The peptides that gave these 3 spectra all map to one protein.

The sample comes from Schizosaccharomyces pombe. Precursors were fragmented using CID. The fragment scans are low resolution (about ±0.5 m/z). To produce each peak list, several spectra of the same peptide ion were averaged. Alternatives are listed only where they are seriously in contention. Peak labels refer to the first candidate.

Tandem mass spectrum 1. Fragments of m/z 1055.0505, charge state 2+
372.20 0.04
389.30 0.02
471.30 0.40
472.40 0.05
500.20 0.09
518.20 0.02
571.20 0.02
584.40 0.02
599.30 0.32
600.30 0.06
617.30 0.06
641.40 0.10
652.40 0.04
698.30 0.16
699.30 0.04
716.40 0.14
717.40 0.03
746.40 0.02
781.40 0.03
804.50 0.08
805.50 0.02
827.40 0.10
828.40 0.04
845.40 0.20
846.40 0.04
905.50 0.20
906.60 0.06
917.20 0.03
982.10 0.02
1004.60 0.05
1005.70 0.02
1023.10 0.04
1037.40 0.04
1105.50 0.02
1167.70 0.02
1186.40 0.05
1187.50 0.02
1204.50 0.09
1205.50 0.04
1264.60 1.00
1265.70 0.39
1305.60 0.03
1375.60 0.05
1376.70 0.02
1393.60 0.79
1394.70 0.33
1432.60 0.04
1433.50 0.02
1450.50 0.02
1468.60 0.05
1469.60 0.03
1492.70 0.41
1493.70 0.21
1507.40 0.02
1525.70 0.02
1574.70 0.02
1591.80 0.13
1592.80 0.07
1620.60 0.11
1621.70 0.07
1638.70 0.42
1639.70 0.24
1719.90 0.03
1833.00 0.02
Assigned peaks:
* 471.30 = y(4)
* 584.40 = y(5) +I
* 641.40 = y(6) +G
* 804.50 = y(7) +Y
* 905.50 = y(8) +T
* 1004.60 = y(9) +V
* 1167.70 = y(10) +Y
* 1264.60 = y(11) +P
* 1393.60 = y(12) +E
* 1492.70 = y(13) +V
* 1591.80 = y(14) +V
* 1719.90 = y(15) +Q
* 1833.00 = y(16) +L
* 917.20 = y(16)^2
* 518.20 = b(4)
* 617.30 = b(5) +V
* 716.40 = b(6) +V
* 845.40 = b(7) +E
* 1105.50 = b(9) +PY
* 1204.50 = b(10) +V
* 1305.60 = b(11) +T
* 1468.60 = b(12) +Y
* 1525.70 = b(13) +G
* 1638.70 = b(14) +I
* 372.20 = b(3)-18
* 500.20 = b(4)-18
* 599.30 = b(5)-18
* 698.30 = b(6)-18
* 827.40 = b(7)-18
* 472.40 = y(4) M+1
* 717.40 = b(6) M+1
* 805.50 = y(7) M+1
* 846.40 = b(7) M+1
* 906.60 = y(8) M+1
* 1005.70 = y(9) M+1
* 1205.50 = b(10) M+1
* 1265.70 = y(11) M+1
* 1394.70 = y(12) M+1
* 1469.60 = b(12) M+1
* 1493.70 = y(13) M+1
* 1592.80 = y(14) M+1
* 1639.70 = b(14) M+1
Candidates, best first:
1. EM(+15.99)LQVVEPYVTYGIPNLK | almost certain

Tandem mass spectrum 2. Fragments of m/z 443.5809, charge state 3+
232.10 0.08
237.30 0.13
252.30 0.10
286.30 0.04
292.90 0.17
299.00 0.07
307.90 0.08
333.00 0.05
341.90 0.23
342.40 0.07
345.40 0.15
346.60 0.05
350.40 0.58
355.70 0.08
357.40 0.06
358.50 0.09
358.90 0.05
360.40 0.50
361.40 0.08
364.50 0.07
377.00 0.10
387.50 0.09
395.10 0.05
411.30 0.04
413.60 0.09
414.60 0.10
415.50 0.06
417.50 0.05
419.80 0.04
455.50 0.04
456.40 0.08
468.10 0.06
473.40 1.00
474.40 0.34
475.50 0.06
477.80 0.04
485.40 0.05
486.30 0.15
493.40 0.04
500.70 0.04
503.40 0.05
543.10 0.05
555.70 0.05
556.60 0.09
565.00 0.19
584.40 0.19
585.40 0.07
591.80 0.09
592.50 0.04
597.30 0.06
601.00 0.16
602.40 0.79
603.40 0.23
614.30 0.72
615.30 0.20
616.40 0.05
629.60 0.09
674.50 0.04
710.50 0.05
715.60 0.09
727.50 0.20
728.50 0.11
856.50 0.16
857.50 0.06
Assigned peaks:
* 360.40 = y(3) +GRK
* 473.40 = y(4) +L
* 237.30 = y(4)^2
* 602.40 = y(5) +E
* 715.60 = y(6) +I
* 358.50 = y(6)^2
* 565.00 = y(9)^2 +REQ
* 377.00 = y(9)^3
* 629.60 = y(10)^2 +E
* 357.40 = b(3) +AER
* 486.30 = b(4) +E
* 614.30 = b(5) +Q
* 307.90 = b(5)^2
* 727.50 = b(6) +I
* 856.50 = b(7) +E
* 485.40 = b(8)^2 +L
* 591.80 = b(10)^2 +GR
* 286.30 = y(2)-17
* 456.40 = y(4)-17
* 584.40 = y(5)-18
* 292.90 = y(5)-18^2
* 597.30 = b(5)-17
* 361.40 = y(3) M+1
* 474.40 = y(4) M+1
* 603.40 = y(5) M+1
* 615.30 = b(5) M+1
* 728.50 = b(6) M+1
* 857.50 = b(7) M+1
Candidates, best first:
1. AEREQIELGRK | almost certain

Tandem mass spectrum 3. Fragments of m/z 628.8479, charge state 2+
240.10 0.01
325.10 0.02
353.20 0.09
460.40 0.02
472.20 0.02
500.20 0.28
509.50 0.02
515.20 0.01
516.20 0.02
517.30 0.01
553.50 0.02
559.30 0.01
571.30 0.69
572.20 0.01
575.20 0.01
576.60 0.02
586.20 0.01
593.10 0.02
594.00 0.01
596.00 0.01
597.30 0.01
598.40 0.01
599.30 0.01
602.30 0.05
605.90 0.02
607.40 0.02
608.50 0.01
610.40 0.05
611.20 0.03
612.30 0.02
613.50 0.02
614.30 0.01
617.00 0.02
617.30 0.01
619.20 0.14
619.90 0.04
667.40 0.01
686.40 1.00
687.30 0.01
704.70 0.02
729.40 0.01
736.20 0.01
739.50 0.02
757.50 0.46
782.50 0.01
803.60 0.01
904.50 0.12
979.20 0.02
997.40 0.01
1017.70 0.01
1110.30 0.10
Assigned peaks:
* 686.40 = y(6)
* 757.50 = y(7) +A
* 904.50 = y(8) +F
* 509.50 = y(9)^2 +I
* 353.20 = b(3) +E(-18.01)QI
* 500.20 = b(4) +F
* 571.30 = b(5) +A
* 739.50 = y(7)-18
* 472.20 = a(4)
* 619.90 = parent-18^2
* 572.20 = b(5) M+1
* 687.30 = y(6) M+1
Candidates, best first:
1. E(-18.01)QIFAPESLLK | almost certain

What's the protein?
Large ribosomal subunit protein uL30C (rpl701, O60143).

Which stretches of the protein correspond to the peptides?
EQIFAPESLLK (12-22), AEREQIELGRK (66-76), EMLQVVEPYVTYGIPNLK (133-150).

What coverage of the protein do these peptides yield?
40 of 251 residues, which is 16%.